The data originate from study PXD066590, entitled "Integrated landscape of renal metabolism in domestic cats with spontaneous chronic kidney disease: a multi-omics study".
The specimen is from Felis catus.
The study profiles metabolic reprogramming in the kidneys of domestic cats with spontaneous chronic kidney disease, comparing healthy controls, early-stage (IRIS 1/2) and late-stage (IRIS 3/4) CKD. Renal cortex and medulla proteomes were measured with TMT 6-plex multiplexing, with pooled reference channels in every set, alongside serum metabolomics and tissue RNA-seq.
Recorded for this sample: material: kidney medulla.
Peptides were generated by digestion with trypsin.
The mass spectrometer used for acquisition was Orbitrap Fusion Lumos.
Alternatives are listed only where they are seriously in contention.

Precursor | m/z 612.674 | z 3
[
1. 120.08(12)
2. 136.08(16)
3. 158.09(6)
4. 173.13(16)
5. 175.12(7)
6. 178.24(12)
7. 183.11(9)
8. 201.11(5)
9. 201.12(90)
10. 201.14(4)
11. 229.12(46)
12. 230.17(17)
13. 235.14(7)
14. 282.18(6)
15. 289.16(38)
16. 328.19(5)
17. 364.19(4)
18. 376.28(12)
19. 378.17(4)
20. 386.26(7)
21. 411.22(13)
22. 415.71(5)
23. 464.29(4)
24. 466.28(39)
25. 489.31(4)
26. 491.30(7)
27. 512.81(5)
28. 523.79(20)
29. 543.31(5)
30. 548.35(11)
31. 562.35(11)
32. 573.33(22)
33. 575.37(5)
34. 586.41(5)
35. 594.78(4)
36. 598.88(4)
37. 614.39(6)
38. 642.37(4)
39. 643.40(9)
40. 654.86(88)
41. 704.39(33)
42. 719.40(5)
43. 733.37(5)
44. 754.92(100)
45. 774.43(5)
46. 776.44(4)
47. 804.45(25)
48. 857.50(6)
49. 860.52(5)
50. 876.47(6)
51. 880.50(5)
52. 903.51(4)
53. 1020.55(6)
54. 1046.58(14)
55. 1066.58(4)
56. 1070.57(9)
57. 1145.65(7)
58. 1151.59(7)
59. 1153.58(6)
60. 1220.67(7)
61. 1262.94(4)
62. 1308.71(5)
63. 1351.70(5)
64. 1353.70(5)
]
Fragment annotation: 175.12 = y(1) | 289.16 = y(3) | 860.52 = y(6) | 466.28 = y(7)++ | 1046.58 = y(8) | 523.79 = y(8)++ | 1145.65 = y(9) | 573.33 = y(9)++ | 1308.71 = y(10) | 654.86 = y(10)++ | 704.39 = y(11)++ | 754.92 = y(12)++ | 804.45 = y(13)++ | 229.12 = b(2) | 328.19 = b(3) | 774.43 = b(12)++ | 158.09 = y(1)-NH3 | 411.22 = b(4)-H2O | 201.12 = a(2) | 364.19 = int. TVY | 378.17 = int. YVD | 643.40 = int. DAVK(tmt) | 136.08 = imm. Y | 230.17 = whole tag
Leading candidate: DLVTVYVDAVK(tmt)DGGR (0.99)
Modifications: a TMT 6/10/11-plex tag on K11
Chemical formula: C78[13C]4H135N20[15N]O26
Monoisotopic mass: 1834.9992 Da
Share of listed intensity explained: 71%
Order not shown by the fragments: D1-L2, V10-D12